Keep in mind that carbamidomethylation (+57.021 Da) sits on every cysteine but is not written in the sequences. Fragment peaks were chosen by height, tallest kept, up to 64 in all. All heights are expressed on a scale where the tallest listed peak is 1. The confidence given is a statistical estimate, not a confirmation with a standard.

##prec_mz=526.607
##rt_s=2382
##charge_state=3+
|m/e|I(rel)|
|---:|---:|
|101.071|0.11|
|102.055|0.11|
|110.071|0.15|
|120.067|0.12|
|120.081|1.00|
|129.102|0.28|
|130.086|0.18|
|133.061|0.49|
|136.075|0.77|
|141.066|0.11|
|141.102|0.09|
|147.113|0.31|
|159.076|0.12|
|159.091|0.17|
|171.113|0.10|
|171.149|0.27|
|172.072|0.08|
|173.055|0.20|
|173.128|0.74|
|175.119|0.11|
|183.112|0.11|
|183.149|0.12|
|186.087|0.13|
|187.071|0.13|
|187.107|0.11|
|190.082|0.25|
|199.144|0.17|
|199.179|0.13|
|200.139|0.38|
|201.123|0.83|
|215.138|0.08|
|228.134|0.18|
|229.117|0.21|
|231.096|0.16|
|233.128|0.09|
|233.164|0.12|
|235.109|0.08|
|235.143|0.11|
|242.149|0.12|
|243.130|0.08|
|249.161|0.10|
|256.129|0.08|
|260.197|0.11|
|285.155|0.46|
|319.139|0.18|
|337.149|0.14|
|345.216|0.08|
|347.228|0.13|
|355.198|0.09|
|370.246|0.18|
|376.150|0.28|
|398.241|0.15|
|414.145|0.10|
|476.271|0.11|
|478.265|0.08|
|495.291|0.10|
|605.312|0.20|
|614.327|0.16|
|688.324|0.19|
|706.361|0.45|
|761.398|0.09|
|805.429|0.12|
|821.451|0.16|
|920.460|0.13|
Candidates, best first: {"LGNLPYDVTEESIK": "99%"}
Modified residues: none; Elemental formula: C70H112N16O25; Monoisotopic mass: 1576.7985 Da; Intensity explained: 33%; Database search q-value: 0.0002; Taxon: Homo sapiens; Neutral mass: 1576.799 Da; Residues the ladder does not order: L1-G2
Labelled peaks:
102.055 immonium E
129.102 y1-H2O
130.086 y1-NH3
136.075 immonium Y
147.113 y1
171.113 b2
260.197 y2
285.155 b3
347.228 y3
370.246 a4
376.150 internal PYD
398.241 b4
476.271 y4
478.265 b5-NH3
495.291 b5
605.312 y5
706.361 y6
805.429 y7
920.460 y8

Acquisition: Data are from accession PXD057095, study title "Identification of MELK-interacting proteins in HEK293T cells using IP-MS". Organism(s): Homo sapiens. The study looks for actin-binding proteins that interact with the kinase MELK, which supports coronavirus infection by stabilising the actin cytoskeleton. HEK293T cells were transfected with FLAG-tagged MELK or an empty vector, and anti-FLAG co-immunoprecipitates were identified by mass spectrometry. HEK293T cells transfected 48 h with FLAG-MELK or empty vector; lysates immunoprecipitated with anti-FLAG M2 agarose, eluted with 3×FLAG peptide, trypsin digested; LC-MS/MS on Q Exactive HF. Sample conditions: strain: HEK293T; material: cell lysate; extract: anti-FLAG immunoprecipitate, 3×FLAG peptide eluate; time: 48 h after transfection. Enzyme used for proteolysis: trypsin. These are HCD spectra acquired on Q Exactive HF.